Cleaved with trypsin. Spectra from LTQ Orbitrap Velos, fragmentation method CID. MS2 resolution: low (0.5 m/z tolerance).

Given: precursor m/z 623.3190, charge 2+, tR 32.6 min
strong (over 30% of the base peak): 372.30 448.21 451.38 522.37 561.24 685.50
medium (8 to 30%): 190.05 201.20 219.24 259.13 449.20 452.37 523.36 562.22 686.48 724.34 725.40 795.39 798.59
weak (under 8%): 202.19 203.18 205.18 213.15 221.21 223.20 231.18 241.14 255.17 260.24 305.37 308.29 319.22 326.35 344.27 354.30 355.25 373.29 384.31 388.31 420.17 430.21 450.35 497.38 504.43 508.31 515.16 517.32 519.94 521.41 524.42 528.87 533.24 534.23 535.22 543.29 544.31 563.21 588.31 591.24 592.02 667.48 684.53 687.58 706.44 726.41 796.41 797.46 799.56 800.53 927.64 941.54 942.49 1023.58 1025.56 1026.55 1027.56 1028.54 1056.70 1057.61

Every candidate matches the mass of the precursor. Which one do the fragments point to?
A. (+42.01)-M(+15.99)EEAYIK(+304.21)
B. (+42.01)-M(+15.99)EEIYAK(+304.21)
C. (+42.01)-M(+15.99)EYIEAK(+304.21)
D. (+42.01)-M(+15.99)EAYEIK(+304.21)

B, (+42.01)-M(+15.99)EEIYAK(+304.21).

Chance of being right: 0.99
Assigned peaks:
mz,ion
190.05,b1+
319.22,b2+
420.17,a3+
430.21,b3-H2O+
448.21,b3+
449.20,b3+ iso1
451.38,y1+
452.37,y1+ iso1
522.37,y2+
523.36,y2+ iso1
528.87,y6++
533.24,a4+
543.29,b4-H2O+
544.31,b4-H2O+ iso1
561.24,b4+
562.22,b4+ iso1
667.48,y3-H2O+
685.50,y3+
686.48,y3+ iso1
706.44,b5-H2O+
724.34,b5+
725.40,b5+ iso1
795.39,b6+
796.41,b6+ iso1
798.59,y4+
799.56,y4+ iso1
927.64,y5+
1056.70,y6+
1057.61,y6+ iso1